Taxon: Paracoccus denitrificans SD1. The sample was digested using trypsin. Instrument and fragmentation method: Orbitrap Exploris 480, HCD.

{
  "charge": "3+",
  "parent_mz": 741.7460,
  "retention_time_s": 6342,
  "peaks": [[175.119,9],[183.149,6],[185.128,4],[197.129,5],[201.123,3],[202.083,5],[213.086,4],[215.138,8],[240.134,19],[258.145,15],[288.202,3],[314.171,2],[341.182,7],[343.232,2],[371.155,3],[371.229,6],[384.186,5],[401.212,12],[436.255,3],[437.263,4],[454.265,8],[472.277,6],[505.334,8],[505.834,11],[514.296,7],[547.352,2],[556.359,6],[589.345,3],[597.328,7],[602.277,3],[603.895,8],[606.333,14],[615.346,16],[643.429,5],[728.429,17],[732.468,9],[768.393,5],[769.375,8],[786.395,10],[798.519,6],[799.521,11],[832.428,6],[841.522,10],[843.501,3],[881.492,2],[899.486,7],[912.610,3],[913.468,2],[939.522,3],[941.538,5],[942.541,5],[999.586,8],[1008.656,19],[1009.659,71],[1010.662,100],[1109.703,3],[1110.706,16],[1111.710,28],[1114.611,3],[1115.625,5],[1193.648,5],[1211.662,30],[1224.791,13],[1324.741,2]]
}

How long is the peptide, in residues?
It contains 21 residues.

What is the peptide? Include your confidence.
1. NSSLEALAILPDGTLLTLPER (0.99)

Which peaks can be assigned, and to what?
175.12,y1 +R
401.21,y3 +PE
514.30,y4 +L
615.35,y5 +T
728.43,y6 +L
841.52,y7 +L
999.59,y9 +GT
1114.61,y10 +D
1211.66,y11 +P
606.33,y11^2
1324.74,y12 +L
202.08,b2 +NS
602.28,b6
786.40,b8 +LA
899.49,b9 +I
597.33,y5-18
1193.65,y11-18
384.19,b4-18
768.39,b8-18
769.38,b8-17
314.17,LEA internal
371.16,PDGT internal
Likely co-fragmented peptide: ASVLTPIGVALIGLR (2+), giving b3 258.15, y2 288.20, b4 371.23, b5 472.28, y8 798.52, y10 1008.66, y11 1109.70